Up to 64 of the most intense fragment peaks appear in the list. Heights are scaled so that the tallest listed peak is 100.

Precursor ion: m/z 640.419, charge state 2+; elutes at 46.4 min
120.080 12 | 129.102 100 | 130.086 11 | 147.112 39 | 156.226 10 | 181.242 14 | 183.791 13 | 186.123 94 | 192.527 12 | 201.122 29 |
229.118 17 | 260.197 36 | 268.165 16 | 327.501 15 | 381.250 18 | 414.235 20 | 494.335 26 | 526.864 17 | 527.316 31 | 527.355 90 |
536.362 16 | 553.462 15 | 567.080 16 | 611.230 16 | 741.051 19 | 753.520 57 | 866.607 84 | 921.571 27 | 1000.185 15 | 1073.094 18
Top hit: DLGKLILPAVLK
Confidence: very strong
Modified residues: none; Elemental formula: C61H110N14O15; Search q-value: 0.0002; Taxon: Flavobacterium johnsoniae; Neutral mass: 1278.823 Da; Residues the ladder does not order: D1-L2, G3-K4, P8-A9
Fragment ions: y1+ at 147.112, y2+ at 260.197, y5+ at 527.355, y7+ at 753.520, y8+ at 866.607, b2+ at 229.118, b4+ at 414.235, b5+ at 527.316, b9+ at 921.571, y1-H2O+ at 129.102, y1-NH3+ at 130.086, a2+ at 201.122, int. GK at 186.123, int. PAV at 268.165, int. LPAV at 381.250

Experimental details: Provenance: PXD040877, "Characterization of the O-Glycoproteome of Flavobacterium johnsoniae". The biological material was derived from Flavobacterium johnsoniae UW101. The sample: strain: UW101; extract: SDS-PAGE gel bands, trypsin digest. Enzyme: trypsin. Run on Orbitrap Fusion Lumos.